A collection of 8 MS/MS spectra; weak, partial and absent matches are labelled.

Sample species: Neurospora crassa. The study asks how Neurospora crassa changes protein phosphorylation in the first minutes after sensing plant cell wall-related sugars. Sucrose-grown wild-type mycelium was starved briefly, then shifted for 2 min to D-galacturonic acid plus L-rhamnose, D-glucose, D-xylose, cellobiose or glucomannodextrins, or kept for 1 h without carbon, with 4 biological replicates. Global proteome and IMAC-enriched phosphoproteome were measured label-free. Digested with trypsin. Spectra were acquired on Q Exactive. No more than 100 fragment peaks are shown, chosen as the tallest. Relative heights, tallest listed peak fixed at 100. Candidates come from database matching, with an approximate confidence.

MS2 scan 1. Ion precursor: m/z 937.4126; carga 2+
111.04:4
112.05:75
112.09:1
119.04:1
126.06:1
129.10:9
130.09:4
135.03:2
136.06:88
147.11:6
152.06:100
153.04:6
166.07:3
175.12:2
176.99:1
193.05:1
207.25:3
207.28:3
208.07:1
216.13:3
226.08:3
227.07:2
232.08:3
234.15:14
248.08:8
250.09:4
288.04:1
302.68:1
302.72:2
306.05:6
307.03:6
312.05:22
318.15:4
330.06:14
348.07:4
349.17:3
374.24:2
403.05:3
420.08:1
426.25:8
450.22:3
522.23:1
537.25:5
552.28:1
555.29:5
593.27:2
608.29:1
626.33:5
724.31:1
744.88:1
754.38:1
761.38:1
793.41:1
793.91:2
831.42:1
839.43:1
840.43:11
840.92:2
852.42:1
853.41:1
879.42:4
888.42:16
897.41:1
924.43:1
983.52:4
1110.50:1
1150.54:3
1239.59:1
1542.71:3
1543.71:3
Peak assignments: [(147.11, "y1"), (234.15, "y2"), (349.17, "y3"), (450.22, "y4"), (537.25, "y5"), (608.29, "y6"), (924.43, "y10"), (1150.54, "y12"), (724.31, "b6"), (129.10, "y1-H2O"), (130.09, "y1-NH3"), (216.13, "y2-H2O"), (426.25, "b4-H3PO4"), (555.29, "b5-H3PO4"), (626.33, "b6-H3PO4"), (852.42, "b8-H3PO4"), (1239.59, "b13-H3PO4"), (1542.71, "b16-H3PO4"), (888.42, "parent-H3PO4(2+)"), (112.09, "immonium R-NH3"), (1543.71, "b16-H3PO4 M+1")]
Candidate: RTVS(+79.97)EAPEAGSTASTDSK 0.90 or RT(+79.97)VSEAPEAGSTASTDSK 0.10

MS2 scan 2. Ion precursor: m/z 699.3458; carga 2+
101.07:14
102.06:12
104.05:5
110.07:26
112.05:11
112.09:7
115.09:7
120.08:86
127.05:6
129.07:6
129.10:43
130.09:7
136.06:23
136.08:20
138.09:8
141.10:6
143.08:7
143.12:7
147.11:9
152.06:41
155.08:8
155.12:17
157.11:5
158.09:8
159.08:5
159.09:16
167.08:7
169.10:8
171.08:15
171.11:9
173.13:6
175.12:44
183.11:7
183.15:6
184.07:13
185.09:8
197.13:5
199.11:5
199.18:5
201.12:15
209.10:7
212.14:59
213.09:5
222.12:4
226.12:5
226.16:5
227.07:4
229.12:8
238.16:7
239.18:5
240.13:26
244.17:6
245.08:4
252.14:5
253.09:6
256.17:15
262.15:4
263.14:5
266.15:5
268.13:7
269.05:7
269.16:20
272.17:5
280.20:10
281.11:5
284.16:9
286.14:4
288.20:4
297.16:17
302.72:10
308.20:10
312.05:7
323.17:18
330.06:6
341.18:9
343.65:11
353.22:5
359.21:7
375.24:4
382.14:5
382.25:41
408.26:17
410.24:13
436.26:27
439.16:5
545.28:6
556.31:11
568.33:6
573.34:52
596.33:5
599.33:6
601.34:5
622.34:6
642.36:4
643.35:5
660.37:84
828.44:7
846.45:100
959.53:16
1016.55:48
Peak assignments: [(175.12, "y1"), (288.20, "y2"), (375.24, "y3"), (573.34, "y5"), (660.37, "y6"), (846.45, "y7"), (959.53, "y8"), (1016.55, "y9"), (269.05, "b2"), (382.14, "b3"), (439.16, "b4"), (157.11, "y1-H2O"), (158.09, "y1-NH3"), (556.31, "y5-NH3"), (642.36, "y6-H2O"), (643.35, "y6-NH3"), (828.44, "y7-H2O"), (171.08, "b2-H3PO4"), (284.16, "b3-H3PO4"), (341.18, "b4-H3PO4"), (268.13, "int. SPT-H2O"), (286.14, "int. SPT"), (112.09, "immonium R-NH3"), (159.09, "immonium W")]
Candidate: TS(+79.97)IGLWSPTSLR 0.90 or T(+79.97)SIGLWSPTSLR 0.05

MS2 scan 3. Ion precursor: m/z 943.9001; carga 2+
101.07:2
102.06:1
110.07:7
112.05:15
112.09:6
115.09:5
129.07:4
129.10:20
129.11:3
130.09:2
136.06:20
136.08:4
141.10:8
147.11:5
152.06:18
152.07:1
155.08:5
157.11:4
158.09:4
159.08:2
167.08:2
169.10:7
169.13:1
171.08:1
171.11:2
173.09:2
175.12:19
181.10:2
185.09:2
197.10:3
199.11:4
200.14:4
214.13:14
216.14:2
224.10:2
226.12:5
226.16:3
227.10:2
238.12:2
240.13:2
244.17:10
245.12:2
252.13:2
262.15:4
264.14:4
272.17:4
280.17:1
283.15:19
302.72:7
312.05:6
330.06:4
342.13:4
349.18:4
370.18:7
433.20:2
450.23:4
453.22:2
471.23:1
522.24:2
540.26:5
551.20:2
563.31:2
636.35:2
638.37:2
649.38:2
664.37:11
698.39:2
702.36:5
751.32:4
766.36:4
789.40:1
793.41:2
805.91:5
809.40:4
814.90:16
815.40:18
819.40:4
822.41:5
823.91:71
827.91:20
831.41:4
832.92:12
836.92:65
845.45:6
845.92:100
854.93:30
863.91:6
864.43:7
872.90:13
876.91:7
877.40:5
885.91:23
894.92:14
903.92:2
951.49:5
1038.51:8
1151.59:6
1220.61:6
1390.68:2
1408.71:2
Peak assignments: [(175.12, "y1"), (262.15, "y2"), (349.18, "y3"), (450.23, "y4"), (563.31, "y5"), (664.37, "y6"), (793.41, "y7"), (864.43, "y8"), (951.49, "y9"), (1038.51, "y10"), (1151.59, "y11"), (214.13, "b2"), (157.11, "y1-H2O"), (158.09, "y1-NH3"), (245.12, "y2-NH3"), (433.20, "y4-NH3"), (1220.61, "y12-H3PO4"), (1408.71, "y14-H3PO4"), (197.10, "b2-NH3"), (283.15, "b3-H3PO4"), (370.18, "b4-H3PO4"), (471.23, "b5-H3PO4"), (551.20, "b5-H2O"), (751.32, "b7-H3PO4"), (129.11, "a1"), (894.92, "parent-H3PO4(2+)"), (102.06, "immonium E"), (112.09, "immonium R-NH3")]
Candidate: RGS(+79.97)STS(+79.97)LSSAETLTSSR 0.85 or RGSS(+79.97)TS(+79.97)LSSAETLTSSR 0.05

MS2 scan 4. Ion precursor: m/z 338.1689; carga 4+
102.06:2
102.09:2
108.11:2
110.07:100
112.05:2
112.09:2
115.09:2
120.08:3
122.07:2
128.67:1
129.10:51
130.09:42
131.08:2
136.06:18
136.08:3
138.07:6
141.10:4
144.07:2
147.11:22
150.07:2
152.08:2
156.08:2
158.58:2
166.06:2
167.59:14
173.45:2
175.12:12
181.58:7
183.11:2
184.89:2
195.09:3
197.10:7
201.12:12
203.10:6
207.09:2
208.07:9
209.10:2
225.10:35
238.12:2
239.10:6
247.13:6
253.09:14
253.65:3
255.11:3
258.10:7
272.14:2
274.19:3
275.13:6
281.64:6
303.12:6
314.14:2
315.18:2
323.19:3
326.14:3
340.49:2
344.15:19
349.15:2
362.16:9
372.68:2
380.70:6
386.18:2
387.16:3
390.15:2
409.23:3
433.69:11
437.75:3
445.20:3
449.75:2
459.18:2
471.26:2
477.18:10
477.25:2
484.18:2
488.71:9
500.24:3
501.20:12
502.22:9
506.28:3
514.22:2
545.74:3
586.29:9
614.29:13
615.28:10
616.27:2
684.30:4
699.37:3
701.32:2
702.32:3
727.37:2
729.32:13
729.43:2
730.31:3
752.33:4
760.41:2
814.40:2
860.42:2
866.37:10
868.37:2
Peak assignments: [(147.11, "y1"), (323.19, "y5(2+)"), (760.41, "y6"), (380.70, "y6(2+)"), (225.10, "b2"), (362.16, "b3"), (181.58, "b3(2+)"), (477.18, "b4"), (239.10, "b4(2+)"), (488.71, "b8(2+)"), (326.14, "b8(3+)"), (545.74, "b9(2+)"), (129.10, "y1-H2O"), (130.09, "y1-NH3"), (471.26, "y4-H2O"), (207.09, "b2-H2O"), (344.15, "b3-H2O"), (459.18, "b4-H2O"), (197.10, "a2"), (247.13, "int. HH-CO"), (253.09, "int. HD"), (272.14, "int. DR"), (275.13, "int. HH"), (386.18, "int. RDN"), (387.16, "int. DRD"), (390.15, "int. HHD"), (500.24, "int. DIDR"), (501.20, "int. DRDN"), (110.07, "immonium H"), (112.09, "immonium R-NH3")]
Candidate: SHHDIDRDNIK 0.99

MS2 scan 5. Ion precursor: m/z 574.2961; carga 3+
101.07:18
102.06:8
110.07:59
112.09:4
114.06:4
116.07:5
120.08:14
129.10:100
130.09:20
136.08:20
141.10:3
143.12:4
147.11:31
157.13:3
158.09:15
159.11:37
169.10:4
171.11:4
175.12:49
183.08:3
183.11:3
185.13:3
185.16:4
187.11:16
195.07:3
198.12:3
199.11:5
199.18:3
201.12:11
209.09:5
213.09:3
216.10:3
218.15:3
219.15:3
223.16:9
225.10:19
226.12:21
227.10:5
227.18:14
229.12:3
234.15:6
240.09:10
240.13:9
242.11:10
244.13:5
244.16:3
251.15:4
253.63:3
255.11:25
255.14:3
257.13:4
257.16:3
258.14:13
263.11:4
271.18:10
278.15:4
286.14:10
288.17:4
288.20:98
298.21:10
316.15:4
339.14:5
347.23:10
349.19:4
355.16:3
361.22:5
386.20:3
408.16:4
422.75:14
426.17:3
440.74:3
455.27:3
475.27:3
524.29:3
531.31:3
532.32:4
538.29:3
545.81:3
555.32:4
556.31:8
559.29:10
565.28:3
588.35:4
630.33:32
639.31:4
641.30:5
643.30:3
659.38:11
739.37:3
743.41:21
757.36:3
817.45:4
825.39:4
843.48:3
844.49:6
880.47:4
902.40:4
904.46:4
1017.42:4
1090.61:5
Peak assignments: [(175.12, "y1"), (559.29, "y5"), (630.33, "y6"), (743.41, "y7"), (880.47, "y8"), (440.74, "y8(2+)"), (1090.61, "y10"), (545.81, "y10(2+)"), (739.37, "y14(2+)"), (244.13, "b2"), (158.09, "y1-NH3"), (226.12, "b2-H2O"), (227.10, "b2-NH3"), (114.06, "b2-NH3(2+)"), (101.07, "immonium Q"), (110.07, "immonium H"), (112.09, "immonium R-NH3")]
Candidate: DKDGNTPLHIAAQQGR 0.90

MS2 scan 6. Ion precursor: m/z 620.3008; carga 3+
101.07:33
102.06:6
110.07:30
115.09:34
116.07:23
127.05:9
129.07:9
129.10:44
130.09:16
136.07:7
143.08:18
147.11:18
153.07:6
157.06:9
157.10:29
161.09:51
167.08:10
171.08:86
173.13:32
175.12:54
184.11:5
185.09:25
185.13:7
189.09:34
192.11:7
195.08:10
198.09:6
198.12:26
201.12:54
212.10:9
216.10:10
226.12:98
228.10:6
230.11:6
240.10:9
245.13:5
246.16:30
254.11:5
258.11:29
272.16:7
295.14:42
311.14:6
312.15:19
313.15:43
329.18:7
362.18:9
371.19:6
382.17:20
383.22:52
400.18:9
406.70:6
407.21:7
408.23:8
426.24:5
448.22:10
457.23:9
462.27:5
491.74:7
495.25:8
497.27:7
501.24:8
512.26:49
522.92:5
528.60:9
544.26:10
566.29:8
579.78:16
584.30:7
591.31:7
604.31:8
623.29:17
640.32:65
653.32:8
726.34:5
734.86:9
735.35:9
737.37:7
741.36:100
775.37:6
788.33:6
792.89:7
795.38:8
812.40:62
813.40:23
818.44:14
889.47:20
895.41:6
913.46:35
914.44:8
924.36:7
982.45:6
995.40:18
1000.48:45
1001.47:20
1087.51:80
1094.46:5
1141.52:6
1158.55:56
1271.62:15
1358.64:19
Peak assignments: [(175.12, "y1"), (246.16, "y2"), (383.22, "y3"), (192.11, "y3(2+)"), (512.26, "y4"), (640.32, "y5"), (741.36, "y6"), (371.19, "y6(2+)"), (812.40, "y7"), (406.70, "y7(2+)"), (913.46, "y8"), (457.23, "y8(2+)"), (1000.48, "y9"), (1087.51, "y10"), (544.26, "y10(2+)"), (1158.55, "y11"), (579.78, "y11(2+)"), (1271.62, "y12"), (528.60, "y15(3+)"), (189.09, "b2"), (501.24, "b5"), (623.29, "y5-NH3"), (312.15, "y5-NH3(2+)"), (362.18, "y6-H2O(2+)"), (795.38, "y7-NH3"), (448.22, "y8-H2O(2+)"), (491.74, "y9-H2O(2+)"), (1141.52, "y11-NH3"), (734.86, "y14-H2O(2+)"), (735.35, "y14-NH3(2+)"), (171.08, "b2-H2O"), (258.11, "b3-H2O"), (161.09, "a2"), (157.10, "int. SP-CO"), (167.08, "int. SP-H2O"), (173.13, "int. SL-CO"), (185.09, "int. SP"), (185.13, "int. LA"), (198.09, "int. QS-H2O"), (198.12, "int. PQ-CO"), (201.12, "int. SL"), (212.10, "int. TQ-H2O"), (216.10, "int. QS"), (226.12, "int. PQ"), (230.11, "int. TQ"), (272.16, "int. SLA"), (295.14, "int. SPQ-H2O"), (313.15, "int. SPQ"), (329.18, "int. QSL"), (400.18, "int. SSPQ"), (426.24, "int. PQSL"), (497.27, "int. PQSLA"), (101.07, "immonium Q"), (102.06, "immonium E"), (110.07, "immonium H"), (407.21, "y7(2+) M+1")]
Candidate: TSSPQSLASSTATQEHAR 0.99

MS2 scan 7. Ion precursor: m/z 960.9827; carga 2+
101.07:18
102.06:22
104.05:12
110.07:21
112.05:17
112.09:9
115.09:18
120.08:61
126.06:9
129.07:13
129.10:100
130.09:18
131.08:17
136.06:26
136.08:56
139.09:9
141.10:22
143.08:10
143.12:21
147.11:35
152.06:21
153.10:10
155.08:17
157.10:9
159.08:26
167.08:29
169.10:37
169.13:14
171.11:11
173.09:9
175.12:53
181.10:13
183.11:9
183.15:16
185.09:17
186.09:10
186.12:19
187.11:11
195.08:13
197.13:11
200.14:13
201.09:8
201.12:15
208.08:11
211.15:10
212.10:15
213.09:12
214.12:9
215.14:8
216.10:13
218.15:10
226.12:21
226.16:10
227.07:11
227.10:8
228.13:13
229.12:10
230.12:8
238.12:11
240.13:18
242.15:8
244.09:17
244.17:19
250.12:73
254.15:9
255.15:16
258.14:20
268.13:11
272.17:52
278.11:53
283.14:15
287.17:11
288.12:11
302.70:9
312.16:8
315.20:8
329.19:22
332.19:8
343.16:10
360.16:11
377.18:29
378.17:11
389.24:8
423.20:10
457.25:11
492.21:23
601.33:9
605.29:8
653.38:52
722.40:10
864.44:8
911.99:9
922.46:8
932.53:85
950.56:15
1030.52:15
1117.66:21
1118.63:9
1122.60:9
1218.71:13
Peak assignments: [(175.12, "y1"), (272.17, "y2"), (329.19, "y3"), (457.25, "y4"), (653.38, "y6"), (278.11, "b2"), (377.18, "b3"), (492.21, "b4"), (605.29, "b5"), (255.15, "y2-NH3"), (312.16, "y3-NH3"), (722.40, "y7-H3PO4"), (932.53, "y9-H3PO4"), (1117.66, "y11-H3PO4"), (360.16, "b3-NH3"), (250.12, "a2"), (911.99, "parent-H3PO4(2+)"), (283.14, "int. QGP"), (287.17, "int. TGK"), (101.07, "immonium Q"), (112.09, "immonium R-NH3"), (136.08, "immonium Y")]
Candidate: NYVDLTGKPLS(+79.97)PVQGPR 0.99

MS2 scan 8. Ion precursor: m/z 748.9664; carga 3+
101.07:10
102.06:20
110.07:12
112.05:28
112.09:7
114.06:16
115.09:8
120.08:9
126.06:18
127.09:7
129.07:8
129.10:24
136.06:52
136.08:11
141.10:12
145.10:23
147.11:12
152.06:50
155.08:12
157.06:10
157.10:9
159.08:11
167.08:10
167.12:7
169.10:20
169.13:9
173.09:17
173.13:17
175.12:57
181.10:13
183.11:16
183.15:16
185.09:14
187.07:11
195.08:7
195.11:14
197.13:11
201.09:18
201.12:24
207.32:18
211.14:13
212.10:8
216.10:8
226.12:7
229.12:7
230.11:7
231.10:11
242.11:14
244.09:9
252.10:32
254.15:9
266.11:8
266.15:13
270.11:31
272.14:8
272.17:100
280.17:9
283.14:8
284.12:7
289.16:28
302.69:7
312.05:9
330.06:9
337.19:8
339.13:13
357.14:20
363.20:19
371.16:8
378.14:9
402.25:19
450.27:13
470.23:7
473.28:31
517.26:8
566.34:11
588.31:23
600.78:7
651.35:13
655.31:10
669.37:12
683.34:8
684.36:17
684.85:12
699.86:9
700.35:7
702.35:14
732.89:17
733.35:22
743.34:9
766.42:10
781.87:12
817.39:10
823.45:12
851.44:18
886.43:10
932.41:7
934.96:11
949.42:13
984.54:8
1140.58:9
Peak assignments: [(175.12, "y1"), (289.16, "y2"), (402.25, "y3"), (473.28, "y4"), (588.31, "y5"), (702.35, "y6"), (817.39, "y7"), (932.41, "y8"), (201.12, "b2"), (272.14, "y2-NH3"), (183.11, "b2-H2O"), (173.13, "a2"), (102.06, "immonium E"), (112.09, "immonium R-NH3")]
Candidate: LSATEVEGEDS(+79.97)DDDNDALNR 0.60 or LSAT(+79.97)EVEGEDSDDDNDALNR 0.20 or LS(+79.97)ATEVEGEDSDDDNDALNR 0.05